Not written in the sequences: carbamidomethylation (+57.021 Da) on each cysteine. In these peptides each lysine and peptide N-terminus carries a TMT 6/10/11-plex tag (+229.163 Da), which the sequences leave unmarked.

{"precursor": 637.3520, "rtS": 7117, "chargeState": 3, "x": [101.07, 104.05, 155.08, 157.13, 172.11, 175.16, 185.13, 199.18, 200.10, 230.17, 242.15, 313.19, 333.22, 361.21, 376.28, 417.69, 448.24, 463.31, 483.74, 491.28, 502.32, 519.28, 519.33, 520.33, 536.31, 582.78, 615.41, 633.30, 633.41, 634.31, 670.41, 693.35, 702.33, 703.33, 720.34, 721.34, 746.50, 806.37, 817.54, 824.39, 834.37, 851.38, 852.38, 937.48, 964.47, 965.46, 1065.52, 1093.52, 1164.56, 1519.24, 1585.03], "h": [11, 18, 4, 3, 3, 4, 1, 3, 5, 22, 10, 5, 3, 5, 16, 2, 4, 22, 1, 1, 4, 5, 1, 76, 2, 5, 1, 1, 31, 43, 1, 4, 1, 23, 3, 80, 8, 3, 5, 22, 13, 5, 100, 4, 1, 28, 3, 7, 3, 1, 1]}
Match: MSADSMLQALLGSK (0.99)
Modified residues: only the fixed ones
Formula: C76[13C]8H146N18[15N]2O25S2
Precursor error: -4.0 ppm
Matched intensity: 94%
Backbone bonds with an ion: 13 of 13
Protein: Troponin I type 2B (skeletal, fast), Tandem duplicate 2 (tnni2b.2, Q6DHP2)
Measured neutral mass: 1909.034 Da
Stretches of unproven order: none
Assignments:
imm. Q	101.07
imm. M	104.05
int(AL-CO)	157.13
int(QA-CO)	172.11
int(AL)	185.13
int(QA)	200.10
tag ion	230.17
int(LQ)	242.15
int(LQA)	313.19
a1	333.22
b1	361.21
y1	376.28
b2	448.24
y2	463.31
a3	491.28
y3-H2O	502.32
b3	519.28
y3	520.33
y4-H2O	615.41
y4	633.41
b4	634.31
a5	693.35
b5-H2O	703.33
b5	721.34
y5	746.50
y6	817.54
a6	824.39
b6-H2O	834.37
b6	852.38
a7	937.48
b7	965.46
a8	1065.52
b8	1093.52
b9	1164.56

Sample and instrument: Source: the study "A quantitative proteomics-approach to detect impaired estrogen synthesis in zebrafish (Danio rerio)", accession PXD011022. Species: Danio rerio. Digestion of the proteins employed trypsin. Analysis was carried out on Q Exactive.